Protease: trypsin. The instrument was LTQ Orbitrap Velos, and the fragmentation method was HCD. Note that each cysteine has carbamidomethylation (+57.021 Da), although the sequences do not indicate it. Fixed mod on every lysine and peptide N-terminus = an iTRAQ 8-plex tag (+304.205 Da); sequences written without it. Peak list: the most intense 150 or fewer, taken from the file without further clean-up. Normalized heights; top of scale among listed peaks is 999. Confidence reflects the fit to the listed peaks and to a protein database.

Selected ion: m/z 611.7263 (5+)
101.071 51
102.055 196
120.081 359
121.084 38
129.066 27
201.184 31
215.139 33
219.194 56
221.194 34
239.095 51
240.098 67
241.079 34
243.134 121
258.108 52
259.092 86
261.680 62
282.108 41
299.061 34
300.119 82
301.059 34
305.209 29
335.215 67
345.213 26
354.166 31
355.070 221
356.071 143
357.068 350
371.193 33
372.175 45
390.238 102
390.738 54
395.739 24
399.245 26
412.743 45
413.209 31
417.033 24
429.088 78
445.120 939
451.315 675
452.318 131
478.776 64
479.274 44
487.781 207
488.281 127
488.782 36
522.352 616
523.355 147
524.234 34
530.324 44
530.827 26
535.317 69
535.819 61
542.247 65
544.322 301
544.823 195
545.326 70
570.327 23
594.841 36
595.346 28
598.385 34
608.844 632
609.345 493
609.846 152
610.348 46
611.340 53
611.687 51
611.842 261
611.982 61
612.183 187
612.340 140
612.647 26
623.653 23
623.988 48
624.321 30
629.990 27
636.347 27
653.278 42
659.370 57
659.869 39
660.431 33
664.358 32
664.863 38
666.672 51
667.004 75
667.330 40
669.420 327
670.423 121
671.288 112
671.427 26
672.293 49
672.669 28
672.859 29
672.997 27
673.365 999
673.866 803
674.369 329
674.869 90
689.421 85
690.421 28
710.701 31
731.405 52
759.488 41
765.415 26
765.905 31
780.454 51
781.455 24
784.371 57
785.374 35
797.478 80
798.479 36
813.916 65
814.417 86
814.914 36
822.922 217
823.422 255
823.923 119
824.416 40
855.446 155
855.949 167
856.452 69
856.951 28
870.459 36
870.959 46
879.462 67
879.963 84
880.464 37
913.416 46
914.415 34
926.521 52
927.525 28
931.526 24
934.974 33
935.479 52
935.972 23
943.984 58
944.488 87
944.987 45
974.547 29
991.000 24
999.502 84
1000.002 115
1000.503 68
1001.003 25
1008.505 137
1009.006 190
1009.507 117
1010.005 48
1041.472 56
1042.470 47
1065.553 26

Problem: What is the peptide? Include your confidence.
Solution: RIDTPSLEEPSDLEELEQFAK - very high

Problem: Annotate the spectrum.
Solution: 101.07 (Imm-Q), 102.06 (Imm-E), 215.14 (internal LE-CO), 240.10 (internal EQ-H2O), 241.08 (internal EE-H2O), 243.13 (internal LE), 258.11 (internal EQ), 259.09 (internal EE), 261.68 (y2 2+), 282.11 (internal PSD-H2O), 300.12 (internal PSD), 305.21 (cleaved tag), 335.22 (y3 2+), 345.21 (b3 2+), 354.17 (internal LEE-H2O), 371.19 (internal LEQ), 372.18 (internal LEE), 395.74 (b4 2+), 399.25 (y4 2+), 451.32 (y1), 452.32 (y1 iso1), 478.78 (b6-H2O 2+), 479.27 (b6-H2O 2+ iso1), 487.78 (b6 2+), 488.28 (b6 2+ iso1), 488.78 (b6 2+ iso2), 522.35 (y2), 523.36 (y2 iso1), 535.32 (b7-H2O 2+), 535.82 (b7-H2O 2+ iso1), 542.25 (internal PSDLE), 544.32 (b7 2+), 544.82 (b7 2+ iso1), 545.33 (b7 2+ iso2), 608.84 (b8 2+), 609.35 (b8 2+ iso1), 609.85 (b8 2+ iso2), 610.35 (b8 2+ iso3), 664.36 (b9-H2O 2+), 664.86 (b9-H2O 2+ iso1), 669.42 (y3), 670.42 (y3 iso1), 671.29 (internal PSDLEE), 671.43 (y3 iso2), 672.29 (internal PSDLEE iso1), 673.37 (b9 2+), 673.87 (b9 2+ iso1), 674.37 (b9 2+ iso2), 674.87 (b9 2+ iso3), 689.42 (b3), 690.42 (b3 iso1), 780.45 (y4-NH3), 781.46 (y4-NH3 iso1), 797.48 (y4), 798.48 (y4 iso1), 813.92 (b12-H2O 2+), 814.42 (b12-H2O 2+ iso1), 814.91 (b12-H2O 2+ iso2), 822.92 (b12 2+), 823.42 (b12 2+ iso1), 823.92 (b12 2+ iso2), 824.42 (b12 2+ iso3), 855.45 (y12 2+), 855.95 (y12 2+ iso1), 856.45 (y12 2+ iso2), 856.95 (y12 2+ iso3), 870.46 (b13-H2O 2+), 870.96 (b13-H2O 2+ iso1), 879.46 (b13 2+), 879.96 (b13 2+ iso1), 880.46 (b13 2+ iso2), 926.52 (y5), 927.53 (y5 iso1), 934.97 (b14-H2O 2+), 935.48 (b14-H2O 2+ iso1), 935.97 (b14-H2O 2+ iso2), 943.98 (b14 2+), 944.49 (b14 2+ iso1), 944.99 (b14 2+ iso2), 974.55 (b6), 999.50 (b15-H2O 2+), 1000.00 (b15-H2O 2+ iso1), 1000.50 (b15-H2O 2+ iso2), 1001.00 (b15-H2O 2+ iso3), 1008.51 (b15 2+), 1009.01 (b15 2+ iso1), 1009.51 (b15 2+ iso2), 1010.01 (b15 2+ iso3)

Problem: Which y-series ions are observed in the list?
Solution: y1, y2, y3, y4, y5 and y12.

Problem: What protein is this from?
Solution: POU domain, class 2, transcription factor 1 (Pou2f1, P31503, Rattus norvegicus), residues 160 to 180.

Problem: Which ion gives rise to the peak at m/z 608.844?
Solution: mz=608.844; ion=b8 2+; description=the first 8 residues (RIDTPSLE), charge 2+